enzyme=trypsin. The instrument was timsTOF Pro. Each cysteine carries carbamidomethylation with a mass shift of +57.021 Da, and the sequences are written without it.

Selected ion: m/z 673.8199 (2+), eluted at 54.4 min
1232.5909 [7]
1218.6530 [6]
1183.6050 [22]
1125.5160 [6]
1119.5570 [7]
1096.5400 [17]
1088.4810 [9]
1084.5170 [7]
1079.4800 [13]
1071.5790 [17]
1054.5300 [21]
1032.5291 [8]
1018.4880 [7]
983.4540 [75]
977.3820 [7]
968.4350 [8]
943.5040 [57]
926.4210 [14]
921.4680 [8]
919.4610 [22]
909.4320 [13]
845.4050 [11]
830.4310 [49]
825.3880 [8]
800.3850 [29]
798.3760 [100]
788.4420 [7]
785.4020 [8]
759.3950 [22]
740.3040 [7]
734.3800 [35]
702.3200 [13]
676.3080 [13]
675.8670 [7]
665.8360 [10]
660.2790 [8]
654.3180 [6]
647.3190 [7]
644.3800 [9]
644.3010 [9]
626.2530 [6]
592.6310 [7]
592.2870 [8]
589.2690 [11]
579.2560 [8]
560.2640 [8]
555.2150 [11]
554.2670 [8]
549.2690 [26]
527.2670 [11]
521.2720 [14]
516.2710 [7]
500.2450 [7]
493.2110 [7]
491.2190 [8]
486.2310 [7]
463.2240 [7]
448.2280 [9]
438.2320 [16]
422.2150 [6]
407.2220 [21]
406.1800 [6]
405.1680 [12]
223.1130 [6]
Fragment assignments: 407.22 is y3; 554.27 is y4; 798.38 is y6; 926.42 is y7; 983.45 is y8; 1096.54 is y9; 592.29 is y10 2+; 549.27 is b5; 734.38 is y6-CH4SO; 909.43 is y7-NH3; 919.46 is y8-CH4SO
Match: YSIGQPFM[Oxidation]YPK (99%)
Error: -9.2 ppm | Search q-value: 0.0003